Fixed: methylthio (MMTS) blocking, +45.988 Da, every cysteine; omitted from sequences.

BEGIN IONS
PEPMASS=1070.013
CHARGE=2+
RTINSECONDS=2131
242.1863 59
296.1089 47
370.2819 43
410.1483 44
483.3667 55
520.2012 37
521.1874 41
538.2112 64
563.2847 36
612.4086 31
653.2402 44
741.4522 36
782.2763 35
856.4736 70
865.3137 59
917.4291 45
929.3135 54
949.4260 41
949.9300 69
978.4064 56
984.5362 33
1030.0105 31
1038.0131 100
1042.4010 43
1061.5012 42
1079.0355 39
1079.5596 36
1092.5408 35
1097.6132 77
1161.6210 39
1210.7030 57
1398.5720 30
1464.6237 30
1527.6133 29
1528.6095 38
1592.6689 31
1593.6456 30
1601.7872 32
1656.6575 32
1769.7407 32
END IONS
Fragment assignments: 296.11 [y2 +CK], 410.15 [y3 +N], 538.21 [y4 +Q], 653.24 [y5 +D], 782.28 [y6 +E], 929.31 [y7 +M[Oxidation]], 1042.40 [y8 +I], 1398.57 [y11 +DQI], 1527.61 [y12 +E], 1656.66 [y13 +E], 1769.74 [y14 +L], 949.43 [y15²⁺ +K], 242.19 [b2 +LK], 370.28 [b3 +K], 483.37 [b4 +L], 612.41 [b5 +E], 741.45 [b6 +E], 856.47 [b7 +D], 984.54 [b8 +Q], 1097.61 [b9 +I], 1210.70 [b10 +I], 520.20 [y4-H2O], 521.19 [y4-NH3], 865.31 [y7-CH4SO], 978.41 [y8-CH4SO], 1038.01 [precursor-CH4SO²⁺], 1061.50 [precursor-NH3²⁺], 949.93 [y15²⁺ M+1], 1528.61 [y12 M+1]
Peptide: LKKLEEDQIIM[Oxidation]EDQNCK
Certainty: very strong
Theoretical neutral mass: 2138.0058 Da | Matched intensity: 78% | Bonds covered: 14 of 16 | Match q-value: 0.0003 | Protein match: Myosin-9 (Myh9, Q8VDD5) | Species: Mus musculus | Precursor neutral mass: 2138.011 Da | Order taken from the database: L1-K2, C16-K17

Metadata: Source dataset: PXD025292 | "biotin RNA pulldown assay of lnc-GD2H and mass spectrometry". Species: Mus musculus. Sample conditions: strain: C2C12; material: myoblast cell protein extract; treatment: biotinylated lnc-GD2H RNA pulldown; extract: streptavidin RNA pulldown, excised gel band. The digestion used trypsin. Instrument | Q Exactive.